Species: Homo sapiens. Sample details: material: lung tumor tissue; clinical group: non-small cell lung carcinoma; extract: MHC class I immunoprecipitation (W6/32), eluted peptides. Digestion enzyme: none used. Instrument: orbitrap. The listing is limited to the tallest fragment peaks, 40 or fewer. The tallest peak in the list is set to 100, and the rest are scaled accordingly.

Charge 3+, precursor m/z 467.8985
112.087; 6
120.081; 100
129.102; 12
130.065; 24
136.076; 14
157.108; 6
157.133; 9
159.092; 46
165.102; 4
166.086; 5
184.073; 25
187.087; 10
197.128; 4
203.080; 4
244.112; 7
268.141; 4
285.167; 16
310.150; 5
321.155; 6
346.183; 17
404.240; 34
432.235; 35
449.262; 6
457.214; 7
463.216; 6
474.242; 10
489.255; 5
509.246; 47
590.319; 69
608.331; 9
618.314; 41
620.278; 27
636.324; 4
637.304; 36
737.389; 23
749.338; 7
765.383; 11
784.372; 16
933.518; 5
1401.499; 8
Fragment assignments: imm. R-NH3 at 112.087, imm. F at 120.081, imm. Y at 136.076, imm. W at 159.092, b2-NH3 at 268.141, b2 at 285.167, y2-NH3 at 321.155, a3 at 404.240, b3 at 432.235, y4 at 509.246, a4 at 590.319, b4 at 618.314, y5-NH3 at 620.278, y5 at 637.304, a5 at 737.389, b5 at 765.383, y6 at 784.372
Best hit: RQFWFQGNRY (near certain)
Mods: none | Molecular formula: C66H88N20O15 | Calculated mass: 1400.6738 Da | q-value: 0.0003 | Species: Homo sapiens | Measured neutral mass: 1400.674 Da | Order not fixed by the main ion series: R1-Q2, G7-Y10